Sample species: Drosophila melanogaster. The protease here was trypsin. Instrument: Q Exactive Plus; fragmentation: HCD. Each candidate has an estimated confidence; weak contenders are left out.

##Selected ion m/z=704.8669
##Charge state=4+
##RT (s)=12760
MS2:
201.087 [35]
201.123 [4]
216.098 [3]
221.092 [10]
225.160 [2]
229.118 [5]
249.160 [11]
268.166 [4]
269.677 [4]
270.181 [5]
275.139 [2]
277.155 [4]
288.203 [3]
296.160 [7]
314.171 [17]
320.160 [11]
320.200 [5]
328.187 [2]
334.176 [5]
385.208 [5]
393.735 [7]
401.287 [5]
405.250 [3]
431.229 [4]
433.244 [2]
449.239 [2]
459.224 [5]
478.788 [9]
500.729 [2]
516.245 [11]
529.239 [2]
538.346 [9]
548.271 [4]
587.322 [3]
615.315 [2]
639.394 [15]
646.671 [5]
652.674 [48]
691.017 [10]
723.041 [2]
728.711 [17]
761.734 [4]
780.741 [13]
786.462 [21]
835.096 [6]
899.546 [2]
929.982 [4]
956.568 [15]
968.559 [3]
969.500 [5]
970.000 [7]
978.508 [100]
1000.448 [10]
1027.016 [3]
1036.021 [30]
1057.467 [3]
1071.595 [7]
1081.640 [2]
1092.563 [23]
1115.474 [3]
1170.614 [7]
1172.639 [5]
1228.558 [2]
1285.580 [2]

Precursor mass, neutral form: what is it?
The neutral mass is 2815.438 Da, from (m/z − 1.00728) × 4.

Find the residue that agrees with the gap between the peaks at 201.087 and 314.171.
Gap 113.084: leucine or isoleucine (L/I), residue mass 113.084.

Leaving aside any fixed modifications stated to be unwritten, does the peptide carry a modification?
Nope.

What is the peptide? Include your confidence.
EALYGVLDPNTREWTDGLFTHILR
Match probability: 0.99
Lower-ranked matches: none found

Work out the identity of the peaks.
b2: 201.09
internal LD-CO: 201.12
internal NT: 216.10
internal YG: 221.09
internal LD: 229.12
internal LY-CO: 249.16
y4++: 269.68
internal GVL: 270.18
internal LY: 277.16
y2: 288.20
b3-H2O: 296.16
b3: 314.17
internal YGV: 320.16
y5++: 320.20
internal VLD: 328.19
internal LYG: 334.18
internal GVLD: 385.21
y6++: 393.74
y3: 401.29
internal LYGV: 433.24
b4-H2O: 459.22
y8++: 478.79
b5-H2O: 516.25
y4: 538.35
b6-H2O: 615.32
y5: 639.39
y16+++: 652.67
y17+++: 691.02
y18+++: 728.71
y19+++: 761.73
y20+++: 780.74
y6: 786.46
y21+++: 835.10
y7: 899.55
y15++: 929.98
y8: 956.57
y16-H2O++: 969.50
y16-NH3++: 970.00
y16++: 978.51
y17-H2O++: 1027.02
y17++: 1036.02
y9: 1071.60
y18++: 1092.56
y20++: 1170.61
y10: 1172.64

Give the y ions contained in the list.
y2, y3, y4, y5, y6, y7, y8, y9, y10, y15, y16, y17, y18, y19, y20 and y21.

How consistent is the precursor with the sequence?
Theoretical m/z 704.8646; mass error +3.3 ppm.

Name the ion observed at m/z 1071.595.
m/z 1071.595 is labelled y9, which refers to the last 9 residues (DGLFTHILR), charge 1+.

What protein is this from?
Dynein heavy chain, cytoplasmic (Dhc64C, P37276), residues 2248 to 2271.